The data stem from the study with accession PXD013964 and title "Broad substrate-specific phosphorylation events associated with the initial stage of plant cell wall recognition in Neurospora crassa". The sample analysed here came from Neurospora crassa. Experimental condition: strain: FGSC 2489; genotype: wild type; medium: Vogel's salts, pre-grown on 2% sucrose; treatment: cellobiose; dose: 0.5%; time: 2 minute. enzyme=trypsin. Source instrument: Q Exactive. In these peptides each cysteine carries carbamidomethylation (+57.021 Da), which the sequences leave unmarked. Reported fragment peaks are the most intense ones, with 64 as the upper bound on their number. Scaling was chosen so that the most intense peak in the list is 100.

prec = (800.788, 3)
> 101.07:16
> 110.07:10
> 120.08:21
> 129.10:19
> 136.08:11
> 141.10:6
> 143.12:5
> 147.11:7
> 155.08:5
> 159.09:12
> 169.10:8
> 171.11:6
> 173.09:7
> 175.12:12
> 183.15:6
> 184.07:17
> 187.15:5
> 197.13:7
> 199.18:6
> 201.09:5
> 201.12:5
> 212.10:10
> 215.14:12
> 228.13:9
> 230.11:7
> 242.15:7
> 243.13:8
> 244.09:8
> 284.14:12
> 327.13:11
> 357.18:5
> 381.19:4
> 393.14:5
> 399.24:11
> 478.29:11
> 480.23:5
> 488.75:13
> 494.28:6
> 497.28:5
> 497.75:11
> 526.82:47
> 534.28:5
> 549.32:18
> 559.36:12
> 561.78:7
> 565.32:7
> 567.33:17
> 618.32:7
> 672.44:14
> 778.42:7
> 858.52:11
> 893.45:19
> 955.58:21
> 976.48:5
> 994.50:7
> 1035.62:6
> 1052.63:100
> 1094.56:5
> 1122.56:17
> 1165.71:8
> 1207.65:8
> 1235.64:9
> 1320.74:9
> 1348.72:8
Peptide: ELRPAPNDTQLLPPWIAILSR
Confidence: very strong, 99%
PTMs: none | Bond coverage: 14 of 20 | Observed mass: 2399.342 Da | Residues the ladder does not order: E1-L2, P4-A5, P6-N7, A17-S20
Fragment matches:
175.12 y1+
559.36 y5+
672.44 y6+
858.52 y7+
955.58 y8+
478.29 y8++
1052.63 y9+
526.82 y9++
1165.71 y10+
243.13 b2+
399.24 b3+
567.33 b5+
778.42 b7+
893.45 b8+
994.50 b9+
497.75 b9++
1122.56 b10+
561.78 b10++
1235.64 b11+
618.32 b11++
1348.72 b12+
549.32 b5-H2O+
976.48 b9-H2O+
488.75 b9-H2O++
215.14 a2+
1094.56 a10+
1207.65 a11+
1320.74 a12+
141.10 int. PA-CO
169.10 int. PA
201.12 int. LS
212.10 int. PN
230.11 int. TQ
242.15 int. QL
284.14 int. PW
327.13 int. PND
494.28 int. LPPW
565.32 int. PPWIA
101.07 imm(Q)
159.09 imm(W)